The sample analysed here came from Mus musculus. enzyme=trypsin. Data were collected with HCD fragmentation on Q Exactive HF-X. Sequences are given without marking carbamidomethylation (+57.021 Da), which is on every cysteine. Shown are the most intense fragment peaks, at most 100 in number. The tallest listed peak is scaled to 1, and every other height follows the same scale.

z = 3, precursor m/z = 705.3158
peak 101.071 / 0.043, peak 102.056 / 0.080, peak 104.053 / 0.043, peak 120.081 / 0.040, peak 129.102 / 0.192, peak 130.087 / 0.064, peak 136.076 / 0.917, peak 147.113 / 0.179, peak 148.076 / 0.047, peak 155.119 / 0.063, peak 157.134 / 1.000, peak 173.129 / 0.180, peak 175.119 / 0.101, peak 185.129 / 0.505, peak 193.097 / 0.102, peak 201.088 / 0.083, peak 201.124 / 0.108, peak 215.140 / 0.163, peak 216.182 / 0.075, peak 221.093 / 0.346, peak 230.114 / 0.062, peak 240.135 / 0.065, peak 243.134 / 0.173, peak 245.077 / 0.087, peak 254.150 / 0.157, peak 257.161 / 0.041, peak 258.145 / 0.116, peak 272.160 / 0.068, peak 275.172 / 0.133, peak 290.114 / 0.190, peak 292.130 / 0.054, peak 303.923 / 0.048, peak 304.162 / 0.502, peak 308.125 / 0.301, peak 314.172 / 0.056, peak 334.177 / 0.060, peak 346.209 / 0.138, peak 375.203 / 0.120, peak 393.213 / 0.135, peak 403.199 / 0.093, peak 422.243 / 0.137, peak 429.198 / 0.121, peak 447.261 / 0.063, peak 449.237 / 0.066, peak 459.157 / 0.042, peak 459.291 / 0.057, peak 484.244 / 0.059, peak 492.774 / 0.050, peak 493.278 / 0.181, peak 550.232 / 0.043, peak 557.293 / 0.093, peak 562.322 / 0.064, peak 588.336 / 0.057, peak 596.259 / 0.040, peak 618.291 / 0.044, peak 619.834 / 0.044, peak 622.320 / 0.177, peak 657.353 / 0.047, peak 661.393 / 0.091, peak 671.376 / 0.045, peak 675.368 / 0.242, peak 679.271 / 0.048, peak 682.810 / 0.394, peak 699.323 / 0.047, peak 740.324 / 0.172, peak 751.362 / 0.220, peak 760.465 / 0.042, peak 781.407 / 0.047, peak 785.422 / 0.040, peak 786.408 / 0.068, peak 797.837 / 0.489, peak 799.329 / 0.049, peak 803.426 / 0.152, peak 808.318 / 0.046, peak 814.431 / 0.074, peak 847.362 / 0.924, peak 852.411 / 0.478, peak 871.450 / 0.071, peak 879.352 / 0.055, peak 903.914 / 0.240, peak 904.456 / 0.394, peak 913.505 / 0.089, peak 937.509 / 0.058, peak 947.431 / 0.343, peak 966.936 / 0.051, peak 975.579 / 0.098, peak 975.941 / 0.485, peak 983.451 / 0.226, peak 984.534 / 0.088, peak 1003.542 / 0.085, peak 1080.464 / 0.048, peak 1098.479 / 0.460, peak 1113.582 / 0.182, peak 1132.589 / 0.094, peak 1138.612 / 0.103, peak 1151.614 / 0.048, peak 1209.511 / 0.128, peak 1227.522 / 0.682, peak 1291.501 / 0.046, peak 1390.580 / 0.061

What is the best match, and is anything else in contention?
YGSIVDDERLSAEEMDER
Chance of being right: 99%
Also possible: none close

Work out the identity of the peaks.
102.06 imm. E, 104.05 imm. M, 136.08 imm. Y, 175.12 y1, 193.10 a2, 221.09 b2, 240.14 GSI-H2O internal, 254.15 LSA-H2O internal, 258.15 GSI internal, 272.16 LSA internal, 290.11 b3-H2O, 304.16 y2, 308.13 b3, 403.20 b4-H2O, 550.23 y4, 679.27 y5, 682.81 y11++, 740.32 y12++, 797.84 y13++, 808.32 y6, 879.35 y7, 903.91 y15++, 947.43 y16++, 966.94 y17-H2O++, 975.94 y17++
Looks chimeric with: LESEKLNVAEVTQSEIAQK/3 at m/z 706.05, with 147.11 y1, 243.13 b2, 275.17 y2, 346.21 y3, 459.29 y4, 588.34 y5, 675.37 y6, 803.43 y7, 814.43 b7, 913.51 b8, 984.53 b9, 1003.54 y9, 1113.58 b10, 1132.59 y10